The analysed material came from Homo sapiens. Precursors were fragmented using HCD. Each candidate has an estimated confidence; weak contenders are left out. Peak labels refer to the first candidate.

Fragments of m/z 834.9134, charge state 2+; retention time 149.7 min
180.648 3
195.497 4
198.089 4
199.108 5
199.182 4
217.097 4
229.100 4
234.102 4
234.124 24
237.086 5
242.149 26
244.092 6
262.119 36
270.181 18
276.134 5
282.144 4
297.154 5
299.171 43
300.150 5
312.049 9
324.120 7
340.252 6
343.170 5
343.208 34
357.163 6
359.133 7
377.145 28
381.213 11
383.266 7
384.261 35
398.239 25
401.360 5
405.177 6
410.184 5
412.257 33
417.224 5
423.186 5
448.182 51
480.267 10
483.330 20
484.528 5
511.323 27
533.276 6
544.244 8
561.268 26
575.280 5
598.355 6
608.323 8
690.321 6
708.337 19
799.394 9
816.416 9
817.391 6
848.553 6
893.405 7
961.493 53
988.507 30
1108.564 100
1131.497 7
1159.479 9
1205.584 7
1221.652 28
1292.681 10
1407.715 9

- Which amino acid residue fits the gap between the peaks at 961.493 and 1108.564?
  That is a gap of 147.071, so it matches phenylalanine (F) (residue mass 147.068).

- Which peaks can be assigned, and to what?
  343.208 y3 | 480.267 y4 | 608.323 y5 | 417.224 y7^2+ | 961.493 y8 | 1108.564 y9 | 1221.652 y10 | 1292.681 y11 | 1407.715 y12 | 262.119 b2 | 377.145 b3 | 448.182 b4 | 561.268 b5 | 708.337 b6 | 816.416 y7-NH3 | 359.133 b3-H2O | 544.244 b5-NH3 | 690.321 b6-H2O | 234.124 a2 | 533.276 a5 | 276.134 internal FQ

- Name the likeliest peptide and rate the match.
  NFDALFQPQQHPAR, probability 0.99